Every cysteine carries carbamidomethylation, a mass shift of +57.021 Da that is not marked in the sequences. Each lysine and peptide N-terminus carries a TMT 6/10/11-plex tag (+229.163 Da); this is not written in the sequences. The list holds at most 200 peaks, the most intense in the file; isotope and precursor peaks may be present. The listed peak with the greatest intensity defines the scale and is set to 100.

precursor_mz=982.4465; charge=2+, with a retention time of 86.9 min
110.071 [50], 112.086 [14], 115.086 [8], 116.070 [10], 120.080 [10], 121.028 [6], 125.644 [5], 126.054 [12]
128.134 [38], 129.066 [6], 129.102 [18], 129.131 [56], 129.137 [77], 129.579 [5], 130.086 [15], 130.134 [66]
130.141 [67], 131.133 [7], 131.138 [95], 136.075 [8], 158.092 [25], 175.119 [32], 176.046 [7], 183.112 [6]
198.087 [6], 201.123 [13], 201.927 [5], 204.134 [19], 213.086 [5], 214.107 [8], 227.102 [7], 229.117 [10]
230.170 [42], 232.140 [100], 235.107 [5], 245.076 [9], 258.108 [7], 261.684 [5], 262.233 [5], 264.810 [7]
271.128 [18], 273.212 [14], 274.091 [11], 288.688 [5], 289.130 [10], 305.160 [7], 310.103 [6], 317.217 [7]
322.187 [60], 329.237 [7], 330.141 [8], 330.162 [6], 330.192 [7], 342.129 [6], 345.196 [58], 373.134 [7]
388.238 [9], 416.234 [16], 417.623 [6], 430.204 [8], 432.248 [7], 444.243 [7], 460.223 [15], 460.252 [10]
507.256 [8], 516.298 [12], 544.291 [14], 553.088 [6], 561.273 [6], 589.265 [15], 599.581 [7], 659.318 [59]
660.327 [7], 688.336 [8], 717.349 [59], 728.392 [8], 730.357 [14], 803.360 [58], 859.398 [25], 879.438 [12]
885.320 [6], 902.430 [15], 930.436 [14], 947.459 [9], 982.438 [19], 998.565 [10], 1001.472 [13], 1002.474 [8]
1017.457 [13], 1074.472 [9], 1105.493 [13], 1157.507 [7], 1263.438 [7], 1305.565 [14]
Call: DAQDAEAAMDGAELDGR, 99%
Error: -0.4 ppm
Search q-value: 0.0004
Order not shown by the fragments: M9-D10, G11-E13, L14-D15
Explained peaks:
- imm(R-NH3), 112.09
- reporter, 128.13
- int(GA), 129.07
- reporter, 129.13
- reporter, 129.14
- reporter, 130.13
- reporter, 130.14
- reporter, 131.13
- reporter, 131.14
- y1-NH3, 158.09
- y1, 175.12
- int(LD-CO), 201.12
- int(LD), 229.12
- intact tag, 230.17
- y2, 232.14
- int(GAE), 258.11
- y3-NH3, 330.14
- b1, 345.20
- int(DGAE), 373.13
- a2, 388.24
- b2, 416.23
- y4, 460.25
- a3, 516.30
- b3, 544.29
- b4, 659.32
- b4 isotope, 660.33
- y7, 717.35
- b5, 730.36
- b6, 859.40
- b7, 930.44
- precursor++, 982.44
- b8, 1001.47
- b8 isotope, 1002.47
- y11, 1105.49
- y13, 1305.57

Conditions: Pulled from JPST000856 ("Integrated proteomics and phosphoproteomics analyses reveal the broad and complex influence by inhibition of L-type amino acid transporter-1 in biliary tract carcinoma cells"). Source species: Homo sapiens. The digesting enzyme was trypsin. Instrument of acquisition: Q Exactive.